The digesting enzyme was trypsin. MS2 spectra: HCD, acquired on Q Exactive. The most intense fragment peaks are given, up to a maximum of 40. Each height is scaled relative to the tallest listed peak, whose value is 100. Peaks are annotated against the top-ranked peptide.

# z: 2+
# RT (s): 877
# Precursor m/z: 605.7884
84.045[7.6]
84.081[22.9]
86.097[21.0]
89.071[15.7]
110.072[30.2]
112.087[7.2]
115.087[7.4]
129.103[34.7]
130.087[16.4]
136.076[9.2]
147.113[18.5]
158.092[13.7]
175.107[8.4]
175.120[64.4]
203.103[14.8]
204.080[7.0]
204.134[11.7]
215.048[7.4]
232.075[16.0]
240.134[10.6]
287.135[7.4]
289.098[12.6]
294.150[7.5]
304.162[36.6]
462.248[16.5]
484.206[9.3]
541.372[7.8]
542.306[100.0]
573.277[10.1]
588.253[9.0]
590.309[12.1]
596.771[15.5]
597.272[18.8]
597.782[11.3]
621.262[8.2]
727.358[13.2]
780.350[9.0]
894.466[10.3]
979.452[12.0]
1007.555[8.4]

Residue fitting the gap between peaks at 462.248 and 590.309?
With a residue mass of 128.059, glutamine (Q) matches the gap of 128.061.

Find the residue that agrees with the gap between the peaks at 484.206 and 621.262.
A gap of 137.056 fits histidine (H), residue mass 137.059.

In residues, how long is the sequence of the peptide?
Number of residues: 9.

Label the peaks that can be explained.
175.12 y(1)
462.25 y(3)
590.31 y(4)
727.36 y(5)
240.13 b(2)
484.21 b(4)
621.26 b(5)
158.09 y(1)-NH3
573.28 y(4)-NH3
84.05 a(1)
596.77 prec-H2O²⁺
597.27 prec-NH3²⁺
84.08 imm(K-NH3)
110.07 imm(H)
112.09 imm(R-NH3)

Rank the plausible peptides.
[Gln->pyro-Glu]-QKEDHQTWR
Confidence: high
Runners-up: n/a

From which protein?
Solute carrier family 12 member 5 (Slc12a5, Q91V14), residues 804 to 812.

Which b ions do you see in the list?
b2, b4 and b5.